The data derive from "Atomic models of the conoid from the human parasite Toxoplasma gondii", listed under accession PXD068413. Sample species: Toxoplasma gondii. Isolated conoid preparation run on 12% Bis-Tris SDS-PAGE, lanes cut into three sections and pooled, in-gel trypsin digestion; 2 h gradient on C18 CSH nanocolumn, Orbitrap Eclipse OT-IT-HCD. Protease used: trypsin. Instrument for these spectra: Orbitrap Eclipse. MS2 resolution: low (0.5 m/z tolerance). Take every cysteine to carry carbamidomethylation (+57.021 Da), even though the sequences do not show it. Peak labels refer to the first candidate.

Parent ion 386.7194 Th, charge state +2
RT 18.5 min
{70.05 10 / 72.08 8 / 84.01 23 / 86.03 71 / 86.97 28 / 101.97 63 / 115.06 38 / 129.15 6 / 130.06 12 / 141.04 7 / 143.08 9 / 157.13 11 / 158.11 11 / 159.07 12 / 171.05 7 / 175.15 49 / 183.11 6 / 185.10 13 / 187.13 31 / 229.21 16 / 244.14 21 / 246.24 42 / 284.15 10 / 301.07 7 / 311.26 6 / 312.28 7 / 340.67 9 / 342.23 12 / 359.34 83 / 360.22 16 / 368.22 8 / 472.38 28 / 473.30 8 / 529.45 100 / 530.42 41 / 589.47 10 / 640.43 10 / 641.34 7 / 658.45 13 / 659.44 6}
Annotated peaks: imm(L/I) 86.03; b2 115.06; y1-H2O 157.13; y1 175.15; y2-NH3 229.21; b3 244.14; y2 246.24; b4 301.07; y3-NH3 342.23; y3 359.34; y3 isotope 360.22; y4 472.38; y4 isotope 473.30; y5 529.45; y5 isotope 530.42; y6-H2O 640.43; y6 658.45; y6 isotope 659.44
ID: GGEGILAR - 0.99
Modified residues: none
Elemental formula: C32H57N11O11
Calculated mass: 771.4239 Da
Precursor error: +0.4 ppm
Explained intensity: 65%
Backbone bonds with an ion: 6 of 7
Protein's organism: Toxoplasma gondii